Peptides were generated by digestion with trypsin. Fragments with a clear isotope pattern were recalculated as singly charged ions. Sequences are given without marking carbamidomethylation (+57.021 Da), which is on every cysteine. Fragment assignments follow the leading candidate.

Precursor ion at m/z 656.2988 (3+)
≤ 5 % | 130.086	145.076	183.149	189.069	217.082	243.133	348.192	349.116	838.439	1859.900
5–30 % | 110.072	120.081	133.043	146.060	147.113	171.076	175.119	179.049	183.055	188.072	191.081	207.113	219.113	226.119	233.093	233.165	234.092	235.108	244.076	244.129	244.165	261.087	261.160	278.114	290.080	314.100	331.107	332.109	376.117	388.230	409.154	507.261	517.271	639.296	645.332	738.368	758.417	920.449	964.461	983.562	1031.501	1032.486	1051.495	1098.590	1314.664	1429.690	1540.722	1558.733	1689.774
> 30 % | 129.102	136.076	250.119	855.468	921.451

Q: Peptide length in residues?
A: Number of residues: 16.

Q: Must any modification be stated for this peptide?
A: No modifications to list.

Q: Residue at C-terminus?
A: It is arginine (R).

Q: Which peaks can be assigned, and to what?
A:
* 136.08 = imm(Y)
* 175.12 = y1
* 217.08 = internal SE
* 244.13 = internal DK
* 250.12 = a2
* 261.09 = b2-NH3
* 278.11 = b2
* 314.10 = internal EDS-H2O
* 332.11 = internal EDS
* 376.12 = internal MED
* 388.23 = y3
* 409.15 = b3
* 517.27 = y4
* 645.33 = y5
* 758.42 = y6
* 838.44 = y7-NH3
* 855.47 = y7
* 983.56 = y8
* 1098.59 = y9
* 1314.66 = y11
* 1429.69 = y12
* 1540.72 = y13-H2O
* 1558.73 = y13
* 1689.77 = y14

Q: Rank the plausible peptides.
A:
* NYMEDSEDKPIQENVR (99%)

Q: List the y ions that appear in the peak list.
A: y1, y3, y4, y5, y6, y7, y8, y9, y11, y12, y13 and y14.

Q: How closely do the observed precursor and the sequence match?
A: Computed m/z 656.2985, giving +0.4 ppm error.

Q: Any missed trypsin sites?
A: None.

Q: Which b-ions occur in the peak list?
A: b2 and b3.